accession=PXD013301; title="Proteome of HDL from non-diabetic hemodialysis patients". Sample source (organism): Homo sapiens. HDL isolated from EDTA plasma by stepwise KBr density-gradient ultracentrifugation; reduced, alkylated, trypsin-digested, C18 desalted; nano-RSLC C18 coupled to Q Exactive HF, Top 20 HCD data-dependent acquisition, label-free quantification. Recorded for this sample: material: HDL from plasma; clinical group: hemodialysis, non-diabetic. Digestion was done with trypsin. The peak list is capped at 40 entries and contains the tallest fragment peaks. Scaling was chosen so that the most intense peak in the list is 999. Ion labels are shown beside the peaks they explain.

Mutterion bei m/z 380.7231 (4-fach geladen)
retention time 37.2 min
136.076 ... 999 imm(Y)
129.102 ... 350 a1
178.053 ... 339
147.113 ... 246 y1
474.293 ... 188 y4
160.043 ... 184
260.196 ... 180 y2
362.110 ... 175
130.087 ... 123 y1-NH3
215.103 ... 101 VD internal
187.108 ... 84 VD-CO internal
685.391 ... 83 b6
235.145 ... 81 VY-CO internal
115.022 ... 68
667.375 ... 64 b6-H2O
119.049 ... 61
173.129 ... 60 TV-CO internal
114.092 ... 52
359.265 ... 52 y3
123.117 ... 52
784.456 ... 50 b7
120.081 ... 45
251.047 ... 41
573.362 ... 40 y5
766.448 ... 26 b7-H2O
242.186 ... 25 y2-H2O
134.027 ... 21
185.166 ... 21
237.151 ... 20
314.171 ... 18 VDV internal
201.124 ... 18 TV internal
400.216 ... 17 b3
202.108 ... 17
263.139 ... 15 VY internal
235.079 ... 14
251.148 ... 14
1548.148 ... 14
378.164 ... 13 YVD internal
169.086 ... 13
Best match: [Carbamidomethyl]-VKDLATVYVDVLK (fair); else VK[Carbamidomethyl]DLATVYVDVLK (speculative)
The fragments leave the site open.